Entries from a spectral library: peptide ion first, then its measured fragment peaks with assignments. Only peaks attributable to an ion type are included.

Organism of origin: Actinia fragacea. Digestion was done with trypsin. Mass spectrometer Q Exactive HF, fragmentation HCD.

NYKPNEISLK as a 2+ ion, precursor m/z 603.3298
102.05  5 "imm. E"
129.10  59 "y1-H2O"
130.09  7 "y1-NH3"
136.08  18 "imm. Y"
147.11  20 "y1"
250.12  36 "a2"
260.20  6 "y2"
278.11  6 "b2"
292.16  7 "int. YK"
341.14  10 "int. PNE"
347.23  8 "y3"
454.23  10 "int. PNEI"
464.77  12 "y8++"
541.26  7 "int. PNEIS"
594.81  10 "p-NH3++"
703.40  5 "y6"
800.45  100 "y7"
928.54  14 "y8"
Confidence: confident